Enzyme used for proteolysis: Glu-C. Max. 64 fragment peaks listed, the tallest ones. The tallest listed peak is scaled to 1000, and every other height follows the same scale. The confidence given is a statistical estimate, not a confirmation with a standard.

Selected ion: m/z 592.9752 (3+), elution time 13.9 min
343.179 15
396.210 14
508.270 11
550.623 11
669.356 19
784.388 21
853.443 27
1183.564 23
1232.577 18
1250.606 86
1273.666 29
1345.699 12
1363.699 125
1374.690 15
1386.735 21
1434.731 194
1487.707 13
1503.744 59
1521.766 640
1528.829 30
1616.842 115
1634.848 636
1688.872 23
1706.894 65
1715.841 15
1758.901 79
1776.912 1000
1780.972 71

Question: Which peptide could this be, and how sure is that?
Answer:
#1 AALSALSNHKDLGIHTE (confident, 99%)

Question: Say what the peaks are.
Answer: precursor+ = 1776.91, y14+ = 1521.77, y15+ = 1634.85, y13+ = 1434.73, y12+ = 1363.70, y15-H2O+ = 1616.84, y11+ = 1250.61, y14-H2O+ = 1503.74, b15+ = 1528.83, y16++ = 853.44, y16-NH3+ = 1688.87, y7+ = 784.39, y6+ = 669.36, y12-H2O+ = 1345.70